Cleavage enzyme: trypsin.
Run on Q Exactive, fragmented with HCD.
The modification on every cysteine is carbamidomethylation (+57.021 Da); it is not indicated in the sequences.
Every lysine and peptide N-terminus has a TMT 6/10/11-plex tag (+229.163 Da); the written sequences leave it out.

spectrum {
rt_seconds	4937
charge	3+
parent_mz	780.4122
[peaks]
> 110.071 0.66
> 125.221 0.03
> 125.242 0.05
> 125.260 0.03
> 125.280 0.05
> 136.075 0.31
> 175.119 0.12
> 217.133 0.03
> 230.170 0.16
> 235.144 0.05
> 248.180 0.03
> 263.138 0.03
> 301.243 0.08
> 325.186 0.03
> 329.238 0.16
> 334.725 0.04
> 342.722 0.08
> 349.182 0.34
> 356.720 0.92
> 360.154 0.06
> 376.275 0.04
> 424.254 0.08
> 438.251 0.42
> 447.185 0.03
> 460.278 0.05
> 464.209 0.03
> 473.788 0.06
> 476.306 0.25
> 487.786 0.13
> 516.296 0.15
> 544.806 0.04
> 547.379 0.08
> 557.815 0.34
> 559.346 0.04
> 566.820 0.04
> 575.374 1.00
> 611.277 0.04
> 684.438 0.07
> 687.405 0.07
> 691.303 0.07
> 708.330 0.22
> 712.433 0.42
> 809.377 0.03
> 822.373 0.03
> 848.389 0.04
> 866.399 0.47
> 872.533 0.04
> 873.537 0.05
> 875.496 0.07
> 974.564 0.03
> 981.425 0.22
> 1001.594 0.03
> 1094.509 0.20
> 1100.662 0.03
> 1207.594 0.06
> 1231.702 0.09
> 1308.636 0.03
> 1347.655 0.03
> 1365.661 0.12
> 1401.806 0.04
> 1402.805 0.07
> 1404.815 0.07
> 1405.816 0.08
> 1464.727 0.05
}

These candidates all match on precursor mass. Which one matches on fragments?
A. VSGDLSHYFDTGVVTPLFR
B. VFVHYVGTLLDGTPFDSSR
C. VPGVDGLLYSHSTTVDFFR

Answer: B
Matched b and y ions stand at 2 for A, 24 for B and 2 for C.

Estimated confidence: high
Peak annotations: 175.119 [y1]; 349.182 [y3]; 464.209 [y4]; 611.277 [y5]; 708.330 [y6]; 809.377 [y7]; 866.399 [y8]; 981.425 [y9]; 1094.509 [y10]; 1207.594 [y11]; 1308.636 [y12]; 1365.661 [y13]; 1464.727 [y14]; 329.238 [b1]; 476.306 [b2]; 575.374 [b3]; 712.433 [b4]; 356.720 [b4 2+]; 875.496 [b5]; 438.251 [b5 2+]; 974.564 [b6]; 487.786 [b6 2+]; 516.296 [b7 2+]; 566.820 [b8 2+]; 447.185 [y4-NH3]; 691.303 [y6-NH3]; 848.389 [y8-H2O]; 1347.655 [y13-H2O]; 557.815 [b8-H2O 2+]; 301.243 [a1]; 547.379 [a3]; 684.438 [a4]; 235.144 [internal YV-CO]; 263.138 [internal YV]; 360.154 [internal PFD]; 110.071 [imm. H]; 136.075 [imm. Y]; 230.170 [cleaved tag]